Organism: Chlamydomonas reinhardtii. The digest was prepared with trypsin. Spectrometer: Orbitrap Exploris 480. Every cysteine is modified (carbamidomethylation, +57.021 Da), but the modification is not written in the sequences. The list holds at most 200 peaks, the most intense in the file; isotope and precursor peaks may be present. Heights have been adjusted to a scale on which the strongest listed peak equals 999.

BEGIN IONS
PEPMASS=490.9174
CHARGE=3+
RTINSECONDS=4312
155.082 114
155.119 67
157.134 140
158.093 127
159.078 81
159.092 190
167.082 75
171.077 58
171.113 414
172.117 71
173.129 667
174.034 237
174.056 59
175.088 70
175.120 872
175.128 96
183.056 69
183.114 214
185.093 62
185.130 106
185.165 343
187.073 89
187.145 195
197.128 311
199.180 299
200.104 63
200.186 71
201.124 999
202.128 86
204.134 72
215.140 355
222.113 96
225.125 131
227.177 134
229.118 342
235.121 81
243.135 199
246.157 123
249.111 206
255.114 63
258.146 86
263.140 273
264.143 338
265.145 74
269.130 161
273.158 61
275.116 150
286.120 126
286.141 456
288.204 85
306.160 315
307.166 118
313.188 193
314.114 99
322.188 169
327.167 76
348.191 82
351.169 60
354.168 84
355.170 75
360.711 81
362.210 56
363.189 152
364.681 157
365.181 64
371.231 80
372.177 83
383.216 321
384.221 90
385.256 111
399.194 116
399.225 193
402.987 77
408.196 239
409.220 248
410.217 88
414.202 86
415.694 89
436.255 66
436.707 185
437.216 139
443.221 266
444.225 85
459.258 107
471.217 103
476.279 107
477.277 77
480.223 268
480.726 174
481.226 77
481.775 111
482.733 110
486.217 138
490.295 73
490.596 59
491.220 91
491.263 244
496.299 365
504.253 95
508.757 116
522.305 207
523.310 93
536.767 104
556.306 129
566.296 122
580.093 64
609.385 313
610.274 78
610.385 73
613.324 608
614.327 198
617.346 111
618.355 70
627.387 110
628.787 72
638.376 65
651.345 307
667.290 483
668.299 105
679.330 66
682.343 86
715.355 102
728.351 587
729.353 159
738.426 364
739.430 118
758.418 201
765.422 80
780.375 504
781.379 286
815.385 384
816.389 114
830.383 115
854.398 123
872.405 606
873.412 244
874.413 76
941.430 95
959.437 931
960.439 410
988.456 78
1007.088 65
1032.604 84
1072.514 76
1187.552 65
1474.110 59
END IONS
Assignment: LGLDLSGSDGIHMR (prob. 99%)
Modifications: none; Elemental formula: C61H103N19O21S; Calculated mass: 1469.7297 Da; Precursor error: +0.5 ppm; Intensity explained: 37%; Species: Chlamydomonas reinhardtii; Residues the ladder does not order: none
Explained peaks:
959.437 y9
175.120 y1
613.324 y5
872.405 y8
728.351 y6
286.141 int GLD
171.113 b2
960.439 y9 M+1
815.385 y7
306.160 y2
480.223 y9(2+)
443.221 y3
873.412 y8 M+1
408.196 y7(2+)
614.327 y5 M+1
399.225 b4
436.707 y8(2+)
480.726 y9(2+) M+1
729.353 y6 M+1
364.681 y6(2+)
556.306 y4
158.093 y1-NH3
854.398 y8-H2O
307.166 y2 M+1
399.194 y7-H2O(2+)
816.389 y7 M+1
536.767 y10(2+)
471.217 y9-H2O(2+)
222.113 y3(2+)
941.430 y9-H2O
258.146 int LSG
444.225 y3 M+1
371.231 a4
481.226 y9(2+) M+2
874.413 y8 M+2
1072.514 y10
172.117 b2 M+1
679.330 y13(2+)
1187.552 y11
365.181 y6(2+) M+1